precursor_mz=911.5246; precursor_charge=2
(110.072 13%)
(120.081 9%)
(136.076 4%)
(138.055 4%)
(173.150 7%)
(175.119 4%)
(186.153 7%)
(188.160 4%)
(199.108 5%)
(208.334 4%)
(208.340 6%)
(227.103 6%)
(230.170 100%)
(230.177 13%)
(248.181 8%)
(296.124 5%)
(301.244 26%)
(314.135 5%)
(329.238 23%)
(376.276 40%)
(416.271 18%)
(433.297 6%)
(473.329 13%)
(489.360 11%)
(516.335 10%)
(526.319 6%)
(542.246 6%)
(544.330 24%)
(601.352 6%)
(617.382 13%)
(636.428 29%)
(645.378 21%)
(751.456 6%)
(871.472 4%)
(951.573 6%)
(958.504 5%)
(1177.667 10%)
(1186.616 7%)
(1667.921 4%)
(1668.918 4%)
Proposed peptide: (tmt)-VSQTPESLDFLK(tmt) (very high, 99%)
Modified residues: a TMT 6/10/11-plex tag on the N-terminus and a TMT 6/10/11-plex tag on K12
Formula: C77[13C]8H138N16[15N]2O25
Calculated monoisotopic mass: 1821.0290 Da
Mass error: +3.1 ppm
Cleavages seen: 10 of 11
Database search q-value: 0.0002
Protein's organism: Homo sapiens
Explained peaks: 120.081 [immonium F] | 199.108 [internal TP] | 227.103 [internal PE] | 230.170 [whole tag] | 296.124 [internal PES-H2O] | 301.244 [a1] | 314.135 [internal PES] | 329.238 [b1] | 376.276 [y1] | 416.271 [b2] | 489.360 [y2] | 516.335 [a3] | 526.319 [b3-H2O] | 542.246 [internal PESLD] | 544.330 [b3] | 617.382 [a4] | 636.428 [y3] | 645.378 [b4] | 751.456 [y4] | 871.472 [b6] | 951.573 [y6] | 958.504 [b7] | 1177.667 [y8] | 1186.616 [b9]

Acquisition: The sample comes from Homo sapiens. Protein digestion was performed with trypsin. MS/MS on Q Exactive HF, fragmentation by HCD.